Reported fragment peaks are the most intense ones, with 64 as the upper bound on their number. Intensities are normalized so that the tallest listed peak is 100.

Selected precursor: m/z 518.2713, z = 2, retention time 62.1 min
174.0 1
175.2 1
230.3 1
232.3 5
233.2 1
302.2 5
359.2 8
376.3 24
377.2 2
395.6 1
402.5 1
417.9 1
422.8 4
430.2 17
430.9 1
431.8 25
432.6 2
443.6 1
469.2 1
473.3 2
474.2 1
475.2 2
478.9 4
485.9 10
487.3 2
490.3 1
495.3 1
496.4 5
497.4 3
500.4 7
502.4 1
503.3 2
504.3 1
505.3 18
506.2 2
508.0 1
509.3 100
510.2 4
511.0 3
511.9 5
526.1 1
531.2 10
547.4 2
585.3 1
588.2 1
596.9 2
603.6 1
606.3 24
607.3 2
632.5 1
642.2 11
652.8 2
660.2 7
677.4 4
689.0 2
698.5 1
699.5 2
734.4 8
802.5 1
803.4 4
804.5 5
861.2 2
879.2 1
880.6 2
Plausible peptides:
1) (ac)-MQGATEK(tmt) (99%)
Error: +1.1 ppm
Bonds covered: 6 of 6
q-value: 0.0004
Order not fixed by the main ion series: none
Fragment assignments:
- y(1), 376.3
- y(2), 505.3
- y(3), 606.3
- y(4), 677.4
- y(5), 734.4
- y(6)++, 431.8
- b(2), 302.2
- b(3), 359.2
- b(4), 430.2
- b(5), 531.2
- b(6), 660.2
- y(6)-H2O++, 422.8
- b(6)-H2O, 642.2
- a(5), 503.3
- p-H2O++, 509.3
- y(1) 13C, 377.2
- y(2) 13C, 506.2
- y(3) 13C, 607.3

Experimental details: The sample originates from Paratrimastix pyriformis. The sample: material: cells; tmt channels: differential centrifugation subcellular fractions (LOPIT). Enzyme used for proteolysis: trypsin. Mass spectrometer Orbitrap Fusion, fragmentation CID. Fragment m/z values are accurate only to about 0.5.